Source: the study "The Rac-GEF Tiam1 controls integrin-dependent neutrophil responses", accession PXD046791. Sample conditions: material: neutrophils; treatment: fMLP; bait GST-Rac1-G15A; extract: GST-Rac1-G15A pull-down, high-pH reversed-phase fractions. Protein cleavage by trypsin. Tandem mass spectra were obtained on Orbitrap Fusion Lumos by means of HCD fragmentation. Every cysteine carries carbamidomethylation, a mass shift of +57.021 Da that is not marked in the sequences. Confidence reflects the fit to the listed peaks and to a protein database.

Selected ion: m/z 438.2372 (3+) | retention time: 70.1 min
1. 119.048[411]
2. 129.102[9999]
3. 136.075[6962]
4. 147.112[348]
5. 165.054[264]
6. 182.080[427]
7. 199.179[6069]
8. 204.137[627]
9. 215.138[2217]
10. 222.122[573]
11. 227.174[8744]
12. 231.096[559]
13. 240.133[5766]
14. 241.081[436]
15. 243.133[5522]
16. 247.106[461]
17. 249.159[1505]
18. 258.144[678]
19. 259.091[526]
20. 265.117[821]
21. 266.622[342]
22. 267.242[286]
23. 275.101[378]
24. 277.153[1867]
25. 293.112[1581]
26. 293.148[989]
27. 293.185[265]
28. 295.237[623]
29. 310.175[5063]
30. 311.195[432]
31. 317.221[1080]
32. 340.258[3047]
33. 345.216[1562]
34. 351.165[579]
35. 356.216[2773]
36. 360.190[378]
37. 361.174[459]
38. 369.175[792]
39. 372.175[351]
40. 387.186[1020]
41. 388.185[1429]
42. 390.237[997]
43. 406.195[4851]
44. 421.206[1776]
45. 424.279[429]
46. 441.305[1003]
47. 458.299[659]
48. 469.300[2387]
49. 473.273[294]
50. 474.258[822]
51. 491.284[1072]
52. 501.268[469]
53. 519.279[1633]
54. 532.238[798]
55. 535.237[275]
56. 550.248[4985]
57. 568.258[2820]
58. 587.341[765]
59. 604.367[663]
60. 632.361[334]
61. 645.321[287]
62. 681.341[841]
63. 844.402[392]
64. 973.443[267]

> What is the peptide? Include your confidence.
LLLEYLEEKY [very high, 99%]

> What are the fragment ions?
y1 182.080, y2 310.175, y4 568.258, y5 681.341, y6 844.402, y7 973.443, b2 227.174, b3 340.258, b4 469.300, b5 632.361, y2-NH3 293.148, y3-H2O 421.206, y4-H2O 550.248, a2 199.179, a4 441.305, a5 604.367, int. LE-CO 215.138, int. EE-CO 231.096, int. EK-H2O 240.133, int. EE-H2O 241.081, int. LE 243.133, int. YL-CO 249.159, int. EK 258.144, int. EE 259.091, int. EY-CO 265.117, int. EY-H2O 275.101, int. YL 277.153, int. EY 293.112, int. LLE 356.216, int. EEK-H2O 369.175, int. LEE 372.175, int. EEK 387.186, int. LEY-H2O 388.185, int. LEY 406.195, int. LLEY 519.279, int. EYLE 535.237, imm(Y) 136.075

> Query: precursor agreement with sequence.
Calculated m/z 438.2393 implies an error of -4.9 ppm.

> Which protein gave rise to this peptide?
Glutathione S-transferase class-mu 26 kDa isozyme (P08515, Schistosoma japonicum), residues 19 to 28.